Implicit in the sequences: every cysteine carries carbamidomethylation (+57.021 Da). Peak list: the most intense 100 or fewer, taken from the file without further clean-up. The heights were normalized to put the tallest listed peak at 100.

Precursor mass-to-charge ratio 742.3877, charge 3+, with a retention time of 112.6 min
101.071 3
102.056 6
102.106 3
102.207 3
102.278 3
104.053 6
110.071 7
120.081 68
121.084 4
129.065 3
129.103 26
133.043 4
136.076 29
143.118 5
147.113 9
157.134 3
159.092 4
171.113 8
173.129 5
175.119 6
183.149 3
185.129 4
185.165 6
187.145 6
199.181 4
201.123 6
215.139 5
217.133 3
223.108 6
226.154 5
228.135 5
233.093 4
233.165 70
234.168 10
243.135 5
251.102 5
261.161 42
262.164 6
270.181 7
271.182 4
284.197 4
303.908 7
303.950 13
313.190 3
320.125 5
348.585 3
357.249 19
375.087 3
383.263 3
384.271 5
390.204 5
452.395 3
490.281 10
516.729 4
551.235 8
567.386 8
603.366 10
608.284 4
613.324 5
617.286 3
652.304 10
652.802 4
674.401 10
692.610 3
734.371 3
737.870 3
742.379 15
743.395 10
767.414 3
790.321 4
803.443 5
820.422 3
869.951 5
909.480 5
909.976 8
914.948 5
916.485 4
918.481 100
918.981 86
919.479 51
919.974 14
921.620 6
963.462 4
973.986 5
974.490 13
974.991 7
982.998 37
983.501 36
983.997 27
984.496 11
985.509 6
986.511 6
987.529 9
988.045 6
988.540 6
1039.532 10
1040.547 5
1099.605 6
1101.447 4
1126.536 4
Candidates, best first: {"FLEPTLRLEYCEALAMLR": 0.99}
Elemental formula: C100H161N25O28S2 | Monoisotopic mass: 2224.1384 Da | Matched intensity: 68% | Backbone bonds with an ion: 11 of 17 | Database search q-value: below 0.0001 | Taxon: Mus musculus
Ion assignments:
m/z 175.12: y1
m/z 490.28: y4
m/z 603.37: y5
m/z 674.40: y6
m/z 803.44: y7
m/z 963.46: y8
m/z 1126.54: y9
m/z 869.95: y14²⁺
m/z 918.48: y15²⁺
m/z 983.00: y16²⁺
m/z 1039.53: y17²⁺
m/z 261.16: b2
m/z 390.20: b3
m/z 1099.61: b9
m/z 909.48: y15-H2O²⁺
m/z 909.98: y15-NH3²⁺
m/z 973.99: y16-H2O²⁺
m/z 974.49: y16-NH3²⁺
m/z 233.17: a2
m/z 157.13: internal AL-CO
m/z 185.13: internal AL
m/z 187.15: internal TL-CO
m/z 215.14: internal TL
m/z 243.14: internal LE
m/z 102.06: imm(E)
m/z 104.05: imm(M)
m/z 120.08: imm(F)
m/z 133.04: imm(C(cam))
m/z 136.08: imm(Y)
m/z 121.08: imm(F) isotope
m/z 234.17: a2 isotope
m/z 262.16: b2 isotope
m/z 918.98: y15²⁺ isotope
m/z 919.48: y15²⁺ 2nd isotope
m/z 919.97: y15²⁺ 3rd isotope
m/z 974.99: y16-NH3²⁺ isotope
m/z 983.50: y16²⁺ isotope
m/z 984.00: y16²⁺ 2nd isotope
m/z 984.50: y16²⁺ 3rd isotope

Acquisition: Organism(s): Mus musculus. Experimental condition: genotype: wild type; health: healthy. The proteins were cleaved with trypsin. Run on Q Exactive HF-X, fragmented with HCD.